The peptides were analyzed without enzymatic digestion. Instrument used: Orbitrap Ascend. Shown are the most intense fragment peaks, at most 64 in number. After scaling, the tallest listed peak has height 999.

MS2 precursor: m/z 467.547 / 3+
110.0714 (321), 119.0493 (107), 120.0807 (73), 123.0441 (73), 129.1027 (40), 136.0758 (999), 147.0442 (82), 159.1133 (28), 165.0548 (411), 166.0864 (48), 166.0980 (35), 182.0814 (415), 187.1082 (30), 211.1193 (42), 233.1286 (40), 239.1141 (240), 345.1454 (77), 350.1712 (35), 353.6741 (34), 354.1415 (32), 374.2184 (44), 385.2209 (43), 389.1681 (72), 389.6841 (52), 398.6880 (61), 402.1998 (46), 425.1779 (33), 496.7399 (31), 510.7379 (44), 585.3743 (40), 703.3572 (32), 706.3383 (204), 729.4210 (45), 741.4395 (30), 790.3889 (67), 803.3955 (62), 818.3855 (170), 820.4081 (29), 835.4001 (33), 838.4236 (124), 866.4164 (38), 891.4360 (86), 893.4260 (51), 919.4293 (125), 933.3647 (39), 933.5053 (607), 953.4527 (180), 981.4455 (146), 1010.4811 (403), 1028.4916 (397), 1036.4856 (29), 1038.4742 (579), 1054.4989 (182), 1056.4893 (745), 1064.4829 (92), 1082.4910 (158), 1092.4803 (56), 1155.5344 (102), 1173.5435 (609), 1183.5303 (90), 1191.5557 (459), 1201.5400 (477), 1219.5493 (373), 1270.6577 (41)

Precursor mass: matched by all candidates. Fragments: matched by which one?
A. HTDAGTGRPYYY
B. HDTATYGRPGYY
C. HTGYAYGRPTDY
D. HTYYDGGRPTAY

Answer: A
The number of matched b and y ions is 11 for A, 6 for B, 3 for C and 3 for D.

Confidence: 99%
Peak assignments: 110.0714 [immonium H], 136.0758 [immonium Y], 182.0814 [y1+], 211.1193 [a2+], 239.1141 [b2+], 345.1454 [y2+], 354.1415 [b3+], 389.6841 [b8-H2O++], 398.6880 [b8++], 425.1779 [b4+], 818.3855 [y6+], 893.4260 [b9+], 919.4293 [y7+], 1028.4916 [a10+], 1038.4742 [b10-H2O+], 1056.4893 [b10+], 1191.5557 [a11+], 1201.5400 [b11-H2O+], 1219.5493 [b11+]